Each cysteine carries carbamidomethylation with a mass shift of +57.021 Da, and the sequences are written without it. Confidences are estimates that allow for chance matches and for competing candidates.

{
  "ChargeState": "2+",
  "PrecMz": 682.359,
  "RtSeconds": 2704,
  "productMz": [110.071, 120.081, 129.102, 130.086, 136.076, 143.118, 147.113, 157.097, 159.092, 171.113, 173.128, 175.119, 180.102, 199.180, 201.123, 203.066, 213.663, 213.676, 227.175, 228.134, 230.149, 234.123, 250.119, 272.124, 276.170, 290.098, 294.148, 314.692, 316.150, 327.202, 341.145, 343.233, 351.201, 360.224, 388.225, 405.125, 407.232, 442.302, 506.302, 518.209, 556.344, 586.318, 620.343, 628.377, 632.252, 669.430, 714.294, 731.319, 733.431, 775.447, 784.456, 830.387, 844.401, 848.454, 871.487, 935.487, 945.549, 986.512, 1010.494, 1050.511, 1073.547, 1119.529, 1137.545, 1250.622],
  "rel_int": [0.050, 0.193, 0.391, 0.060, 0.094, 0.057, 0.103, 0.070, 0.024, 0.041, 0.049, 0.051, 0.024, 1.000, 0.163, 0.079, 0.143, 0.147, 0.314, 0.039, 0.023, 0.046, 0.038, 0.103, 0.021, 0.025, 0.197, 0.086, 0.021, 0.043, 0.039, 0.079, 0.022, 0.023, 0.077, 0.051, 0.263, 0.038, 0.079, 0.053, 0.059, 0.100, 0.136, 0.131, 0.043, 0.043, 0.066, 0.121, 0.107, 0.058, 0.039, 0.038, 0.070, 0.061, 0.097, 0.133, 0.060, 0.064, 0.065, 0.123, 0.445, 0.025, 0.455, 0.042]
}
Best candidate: LLSDSDLNVLM[Oxidation]K 0.99
Calculated mass: 1362.7065 Da
Share of listed intensity explained: 69%
From protein: Armadillo repeat-containing protein 8 (ARMC8, Q8IUR7)
Protein's organism: Homo sapiens
Measured neutral mass: 1362.703 Da
Residues the ladder does not order: none
Matched peaks: y1 +K at 147.113, y2 +M[Oxidation] at 294.148, y3 +L at 407.232, y4 +V at 506.302, y5 +N at 620.343, y6 +L at 733.431, y7 +D at 848.454, y8 +S at 935.487, y9 +D at 1050.511, y10 +S at 1137.545, y11 +L at 1250.622, b2 +LL at 227.175, y1-H2O at 129.102, y1-NH3 at 130.086, y2-CH4SO at 230.149, y3-CH4SO at 343.233, y4-CH4SO at 442.302, y5-CH4SO at 556.344, y6-CH4SO at 669.430, y7-CH4SO at 784.456, y8-CH4SO at 871.487, y9-CH4SO at 986.512, y10-CH4SO at 1073.547, y10-H2O at 1119.529, a2 at 199.180, LS-CO internal at 173.128, LS internal at 201.123, SD internal at 203.066, LN internal at 228.134, SDS internal at 290.098, LSD internal at 316.150, LNV internal at 327.202, SDSD internal at 405.125

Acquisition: Recorded for this sample: material: SDS-PAGE gel band of immunoprecipitate; treatment: immunoprecipitation with monoclonal antibody; extract: antibody pull-down, in-gel digest. Enzymatic digestion was performed using trypsin. Fragmentation used: HCD.